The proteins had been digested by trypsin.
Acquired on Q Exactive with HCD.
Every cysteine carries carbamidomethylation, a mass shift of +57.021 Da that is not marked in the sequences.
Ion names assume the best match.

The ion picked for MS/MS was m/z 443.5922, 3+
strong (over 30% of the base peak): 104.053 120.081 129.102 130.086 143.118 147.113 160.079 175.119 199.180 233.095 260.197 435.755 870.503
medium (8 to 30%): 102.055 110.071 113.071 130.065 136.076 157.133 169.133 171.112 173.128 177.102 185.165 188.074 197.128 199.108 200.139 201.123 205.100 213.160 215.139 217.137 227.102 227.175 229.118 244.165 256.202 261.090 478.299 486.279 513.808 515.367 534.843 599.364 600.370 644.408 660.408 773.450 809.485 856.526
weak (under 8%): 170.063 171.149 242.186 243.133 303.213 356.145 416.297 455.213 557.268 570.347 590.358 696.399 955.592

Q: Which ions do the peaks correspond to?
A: 104.053: immonium M, 199.180: a2, 435.755: y7(2+), 870.503: y7, 175.119: y1, 644.408: y5, 102.055: immonium E, 227.175: b2, 773.450: y6, 486.279: y8(2+), 200.139: y3-NH3(2+), 515.367: y4, 356.145: int PEE, 416.297: y3, 303.213: y2, 455.213: int PEEV

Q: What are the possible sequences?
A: LIMTPEEVIKR
Conf.: 99%

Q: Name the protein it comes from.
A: Glutamate decarboxylase (gadB, B6EJL8), residues 185 to 195.

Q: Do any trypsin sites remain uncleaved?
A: 1, located after K10.

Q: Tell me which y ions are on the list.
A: y1, y2, y3, y4, y5, y6, y7 and y8.